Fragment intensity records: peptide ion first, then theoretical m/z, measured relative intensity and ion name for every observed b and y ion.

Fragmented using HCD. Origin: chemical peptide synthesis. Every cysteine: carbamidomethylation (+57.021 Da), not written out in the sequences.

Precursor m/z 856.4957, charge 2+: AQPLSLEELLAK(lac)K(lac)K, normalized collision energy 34
147.11 90 [y1]
200.10 85 [b2]
297.16 39 [b3]
347.23 68 [y2]
547.34 49 [y3]
610.36 29 [b6]
618.38 65 [y4]
731.47 42 [y5]
973.59 65 [y7]
1102.64 66 [y8]
1215.72 65 [y9]
1302.75 100 [y10]
1415.84 32 [y11]
1512.89 70 [y12]

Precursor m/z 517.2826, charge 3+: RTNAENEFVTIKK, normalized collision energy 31
147.11 39 [y1]
222.12 1 [b4^2+]
245.17 7 [y4^2+]
258.16 9 [b2]
275.21 42 [y2]
286.64 5 [b5^2+]
294.71 7 [y5^2+]
343.66 8 [b6^2+]
368.24 17 [y6^2+]
372.20 47 [b3]
388.29 19 [y3]
408.19 26 [b7^2+]
432.76 4 [y7^2+]
443.24 100 [b4]
481.72 1 [b8^2+]
489.34 83 [y4]
489.78 9 [y8^2+]
554.31 2 [y9^2+]
572.28 74 [b5]
581.78 2 [b10^2+]
588.41 61 [y5]
638.32 1 [b11^2+]
686.32 66 [b6]
697.37 2 [y12^2+]
735.48 55 [y6]
815.36 87 [b7]
864.52 15 [y7]
962.43 16 [b8]
978.56 14 [y8]
1061.50 1 [b9]
1107.60 1 [y9]
1162.55 2 [b10]
1292.68 1 [y11]

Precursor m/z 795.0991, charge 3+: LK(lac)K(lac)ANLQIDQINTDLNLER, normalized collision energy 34
175.12 20 [y1]
257.67 1 [b3^2+]
293.18 1 [b4^2+]
304.16 8 [y2]
314.21 17 [b2]
350.21 10 [b5^2+]
406.75 34 [b6^2+]
417.25 7 [y3]
470.78 7 [b7^2+]
514.32 25 [b3]
527.32 4 [b8^2+]
531.29 14 [y4]
585.36 15 [b4]
644.37 39 [y5]
699.40 34 [b5]
705.40 1 [b11^2+]
759.40 22 [y6]
812.49 23 [b6]
860.45 29 [y7]
940.55 18 [b7]
974.49 100 [y8]
1053.63 4 [b8]
1087.57 35 [y9]
1168.66 2 [b9]
1215.63 16 [y10]
1296.72 2 [b10]
1330.66 27 [y11]
1443.74 11 [y12]
1571.80 1 [y13]